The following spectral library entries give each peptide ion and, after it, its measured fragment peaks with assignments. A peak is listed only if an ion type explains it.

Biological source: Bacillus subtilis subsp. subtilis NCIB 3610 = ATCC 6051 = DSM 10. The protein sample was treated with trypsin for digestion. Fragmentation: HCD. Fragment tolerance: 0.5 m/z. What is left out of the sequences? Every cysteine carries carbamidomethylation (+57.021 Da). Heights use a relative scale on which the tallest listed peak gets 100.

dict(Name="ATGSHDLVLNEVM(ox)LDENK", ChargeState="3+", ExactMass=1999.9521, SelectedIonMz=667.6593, peak_list=[
    (781.27, 100, "b8"),
    (765.25, 77, "y6"),
    (682.13, 49, "b7"),
    (569.10, 44, "b6"),
    (505.14, 42, "y4"),
    (894.32, 42, "b9"),
    (261.15, 40, "y2"),
    (454.06, 36, "b5"),
    (1137.44, 35, "b11"),
    (554.08, 32, "y9²⁺"),
    (244.04, 30, "y2-NH3"),
    (390.12, 27, "y3"),
    (212.07, 22, "b3-H2O"),
    (660.16, 21, "y11²⁺"),
    (551.12, 20, "b6-H2O")
])
Confidence in the match: 99%